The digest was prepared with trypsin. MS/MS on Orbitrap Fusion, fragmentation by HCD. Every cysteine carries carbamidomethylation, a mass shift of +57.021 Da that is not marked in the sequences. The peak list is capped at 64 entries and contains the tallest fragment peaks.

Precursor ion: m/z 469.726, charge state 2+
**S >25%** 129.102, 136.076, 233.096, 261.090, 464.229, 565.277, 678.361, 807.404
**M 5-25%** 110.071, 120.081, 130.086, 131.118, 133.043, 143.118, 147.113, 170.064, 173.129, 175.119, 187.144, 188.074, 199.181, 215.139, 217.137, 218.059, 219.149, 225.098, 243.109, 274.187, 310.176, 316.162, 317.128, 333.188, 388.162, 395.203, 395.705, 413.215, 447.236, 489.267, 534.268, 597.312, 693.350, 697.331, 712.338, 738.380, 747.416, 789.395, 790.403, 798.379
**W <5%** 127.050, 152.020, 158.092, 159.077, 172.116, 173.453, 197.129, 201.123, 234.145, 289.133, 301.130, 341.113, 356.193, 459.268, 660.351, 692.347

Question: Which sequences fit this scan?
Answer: MEITMSAR
Confidence in the match: very high, 99%

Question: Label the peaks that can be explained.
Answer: y6 at 678.361, y5 at 565.277, b2 at 261.090, a2 at 233.096, y7 at 807.404, y4 at 464.229, y1 at 175.119, y3 at 333.188, IT internal at 215.139, y7-H2O at 789.395, IT-CO internal at 187.144, y3-NH3 at 316.162, y7-H2O^2+ at 395.203, y1-NH3 at 158.092, SA internal at 159.077, y6-H2O at 660.351, IT-H2O internal at 197.129

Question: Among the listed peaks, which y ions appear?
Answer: y1, y3, y4, y5, y6 and y7.

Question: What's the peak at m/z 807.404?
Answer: The ion y7 gives the peak at m/z 807.404; it corresponds to the last 7 residues (EITMSAR), charge 1+.

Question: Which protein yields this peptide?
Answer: LPP20 lipoprotein (SMUL_0398, A0AA86DYI5, Sulfurospirillum multivorans), residues 130 to 137.

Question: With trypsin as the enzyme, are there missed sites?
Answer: No, none.